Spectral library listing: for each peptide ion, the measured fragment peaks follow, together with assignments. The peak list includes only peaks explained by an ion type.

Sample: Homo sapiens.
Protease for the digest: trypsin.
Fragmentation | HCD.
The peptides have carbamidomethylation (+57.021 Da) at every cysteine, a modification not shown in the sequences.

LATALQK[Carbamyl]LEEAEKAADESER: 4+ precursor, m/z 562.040
155.08, 11 (internal AT-H2O)
157.13, 41 (a_2)
173.09, 26 (internal AT)
175.12, 48 (y_1)
183.08, 6 (internal EA-H2O)
185.13, 42 (b_2)
201.09, 13 (internal EA)
215.14, 24 (internal LE-CO)
241.08, 6 (internal EE-H2O)
242.15, 8 (internal LQ)
243.13, 14 (internal LE)
259.09, 9 (internal EE)
268.17, 12 (b_3-H2O)
286.18, 11 (b_3)
339.20, 22 (b_4-H2O)
357.21, 14 (b_4)
391.19, 15 (y_3)
400.22, 8 (internal AEKA)
452.28, 8 (b_5-H2O)
453.22, 26 (y_8^2)
470.30, 10 (b_5)
502.22, 7 (y_4-H2O)
508.73, 12 (y_9-H2O^2)
520.24, 41 (y_4)
553.26, 24 (y_10^2)
580.35, 8 (b_6-H2O)
608.78, 28 (y_11-H2O^2)
617.78, 43 (y_11^2)
635.27, 34 (y_5)
673.30, 29 (y_12-H2O^2)
682.30, 58 (y_12^2)
706.30, 46 (y_6)
738.84, 45 (y_13^2)
777.34, 100 (y_7)
815.88, 14 (y_14-NH3^2)
905.44, 29 (y_8)
1034.47, 8 (y_9)
1105.51, 9 (y_10)
Certainty: fairly high, 85%
Other candidates: [Carbamyl]-LATALQKLEEAEKAADESER (very low, 10%)

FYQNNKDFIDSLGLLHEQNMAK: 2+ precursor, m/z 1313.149
110.07, 6 (Imm-H)
120.08, 6 (Imm-F)
129.10, 6 (y_1-H2O)
136.08, 8 (Imm-Y)
243.11, 10 (internal QN)
283.15, 20 (a_2)
292.13, 6 (internal YQ)
311.14, 9 (b_2)
349.19, 7 (y_3)
439.20, 14 (b_3)
463.24, 20 (y_4)
509.22, 6 (internal HEQN)
553.24, 12 (b_4)
574.27, 9 (y_5-NH3)
591.30, 28 (y_5)
650.26, 9 (b_5-NH3)
667.29, 16 (b_5)
720.34, 35 (y_6)
778.35, 8 (b_6-NH3)
795.38, 10 (b_6)
840.38, 7 (y_7-NH3)
857.40, 63 (y_7)
892.41, 6 (b_7-H2O)
893.39, 12 (b_7-NH3)
910.41, 40 (b_7)
953.48, 5 (b_16^2)
970.48, 34 (y_8)
1037.04, 6 (y_18^2)
1057.47, 18 (b_8)
1083.56, 11 (y_9)
1094.05, 13 (y_19^2)
1122.57, 5 (y_10-H2O)
1123.58, 6 (y_10-H2O iso1)
1139.05, 9 (b_19^2)
1139.56, 19 (b_19^2 iso1)
1140.59, 58 (y_10)
1149.57, 24 (y_20-NH3^2)
1158.08, 10 (y_20^2)
1158.58, 16 (y_20^2 iso1)
1170.56, 21 (b_9)
1204.59, 9 (b_20^2)
1231.60, 9 (b_21-NH3^2)
1239.63, 11 (y_21^2)
1240.11, 25 (b_21^2)
1253.68, 14 (y_11)
1285.59, 49 (b_10)
1304.16, 31 (precursor-H2O^2)
1304.65, 100 (precursor-NH3^2)
1323.68, 8 (y_12-NH3)
1340.71, 66 (y_12)
1455.73, 41 (y_13)
1468.70, 6 (b_12-NH3)
1485.71, 12 (b_12)
1542.74, 6 (b_13)
1568.82, 14 (y_14)
1569.81, 16 (y_14 iso1)
1655.82, 9 (b_14)
1715.89, 29 (y_15)
1768.92, 11 (b_15)
1769.91, 15 (b_15 iso1)
1813.91, 6 (y_16-NH3)
1830.92, 25 (y_16)
1905.96, 8 (b_16)
1906.96, 14 (b_16 iso1)
2035.01, 5 (b_17)
2036.02, 11 (b_17 iso1)
Certainty: high, 99%